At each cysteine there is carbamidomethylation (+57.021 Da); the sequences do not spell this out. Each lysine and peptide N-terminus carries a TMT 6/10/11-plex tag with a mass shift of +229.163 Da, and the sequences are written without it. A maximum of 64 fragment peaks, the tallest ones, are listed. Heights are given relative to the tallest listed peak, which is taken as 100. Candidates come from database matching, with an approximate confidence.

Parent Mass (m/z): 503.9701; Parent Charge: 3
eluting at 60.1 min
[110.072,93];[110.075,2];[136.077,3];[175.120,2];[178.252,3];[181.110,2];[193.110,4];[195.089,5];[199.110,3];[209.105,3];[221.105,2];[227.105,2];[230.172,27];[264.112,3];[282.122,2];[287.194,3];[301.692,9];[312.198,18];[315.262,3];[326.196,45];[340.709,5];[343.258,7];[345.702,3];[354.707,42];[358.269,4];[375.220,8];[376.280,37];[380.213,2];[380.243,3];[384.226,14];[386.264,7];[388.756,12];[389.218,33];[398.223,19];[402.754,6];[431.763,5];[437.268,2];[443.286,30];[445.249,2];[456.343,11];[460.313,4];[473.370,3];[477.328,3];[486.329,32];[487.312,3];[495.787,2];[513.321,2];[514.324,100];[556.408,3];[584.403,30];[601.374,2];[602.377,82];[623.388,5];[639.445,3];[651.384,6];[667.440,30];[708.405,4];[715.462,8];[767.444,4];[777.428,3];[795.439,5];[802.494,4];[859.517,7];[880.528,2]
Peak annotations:
y1 +K	376.280
y3 +PQ(+0.98)	602.377
y3++	301.692
y4 +L	715.462
y5 +S	802.494
y6 +G	859.517
b1 +G	287.194
b2 +V	386.264
b3 +G	443.286
b4 +A	514.324
b5 +H	651.384
b5++	326.196
b6 +G	708.405
b6++	354.707
b7 +S	795.439
b7++	398.223
y2-H2O	487.312
b6-H2O++	345.702
b7-H2O	777.428
b7-H2O++	389.218
a2	358.269
a4	486.329
a5	623.388
a7	767.444
internal AH-CO	181.110
internal HG	195.089
internal PQ(+0.98)-CO	199.110
internal AH	209.105
internal PQ(+0.98)	227.105
internal HGS-H2O	264.112
internal HGS	282.122
immonium H	110.072
tag ion	230.172
Peptide call: GVGAHGSLPQ(+0.98)K [very likely]
Mods: deamidation on Q10
Theoretical neutral mass: 1508.8717 Da
Precursor error: +11.1 ppm
Explained intensity: 76%
Protein match: Dipeptidase (Dhaf_2770, B8FX75)
Residues: 265-275
Organism: Desulfitobacterium hafniense
Neutral mass: 1508.888 Da

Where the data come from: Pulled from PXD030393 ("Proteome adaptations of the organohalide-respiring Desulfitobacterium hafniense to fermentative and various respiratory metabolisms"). This sample is of Desulfitobacterium hafniense DCB-2 origin. Enzyme used for proteolysis: trypsin. Data were collected with HCD fragmentation on Orbitrap Fusion Lumos.